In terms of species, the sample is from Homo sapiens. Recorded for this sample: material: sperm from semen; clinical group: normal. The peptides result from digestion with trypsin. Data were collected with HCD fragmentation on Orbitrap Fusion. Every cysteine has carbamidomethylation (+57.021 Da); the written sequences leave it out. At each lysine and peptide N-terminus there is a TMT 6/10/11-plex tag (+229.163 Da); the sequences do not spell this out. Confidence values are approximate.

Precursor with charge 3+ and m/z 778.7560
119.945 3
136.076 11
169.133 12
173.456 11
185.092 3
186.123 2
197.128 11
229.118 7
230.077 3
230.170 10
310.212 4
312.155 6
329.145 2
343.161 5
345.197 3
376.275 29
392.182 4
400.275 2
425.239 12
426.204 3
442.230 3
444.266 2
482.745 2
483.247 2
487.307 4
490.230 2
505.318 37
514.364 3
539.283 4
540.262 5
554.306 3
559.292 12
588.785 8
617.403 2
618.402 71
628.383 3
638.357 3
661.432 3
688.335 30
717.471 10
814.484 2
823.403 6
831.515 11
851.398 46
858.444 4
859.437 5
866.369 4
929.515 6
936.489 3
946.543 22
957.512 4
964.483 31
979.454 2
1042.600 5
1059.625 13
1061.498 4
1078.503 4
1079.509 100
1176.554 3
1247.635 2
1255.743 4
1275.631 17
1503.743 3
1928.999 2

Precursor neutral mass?
Result 2333.246 Da; calc: (m/z − 1.00728) × 3.

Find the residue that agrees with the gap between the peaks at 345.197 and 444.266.
It works out to 99.069, which fits valine (V) (residue mass 99.068).

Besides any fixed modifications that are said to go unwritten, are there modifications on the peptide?
No, none.

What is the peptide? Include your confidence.
DVDEYIDPVIDNVLEK (confidence 0.99)

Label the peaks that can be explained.
Y immonium at 136.076 | internal-PV-CO at 169.133 | internal-PV at 197.128 | internal-ID at 229.118 | internal-DN at 230.077 | whole tag at 230.170 | internal-PVI at 310.212 | internal-DPV at 312.155 | internal-DNV at 329.145 | internal-IDN at 343.161 | b_1 at 345.197 | y_1 at 376.275 | internal-YID at 392.182 | internal-IDPV at 425.239 | internal-VIDN at 442.230 | b_2 at 444.266 | y_2-H2O at 487.307 | y_2 at 505.318 | internal-PVIDN at 539.283 | b_3 at 559.292 | y_3 at 618.402 | y_9 2+ at 628.383 | b_4 at 688.335 | y_4 at 717.471 | y_5-NH3 at 814.484 | a_5 at 823.403 | y_5 at 831.515 | b_5 at 851.398 | y_6-NH3 at 929.515 | a_6 at 936.489 | y_6 at 946.543 | b_6 at 964.483 | y_7-NH3 at 1042.600 | y_7 at 1059.625 | b_7-H2O at 1061.498 | b_7 at 1079.509 | b_8 at 1176.554 | a_9 at 1247.635 | y_9 at 1255.743 | b_9 at 1275.631 | b_11 at 1503.743

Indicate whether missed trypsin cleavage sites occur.
None present.

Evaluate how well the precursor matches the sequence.
The mass error is +2.3 ppm, as the calculated m/z is 778.7542.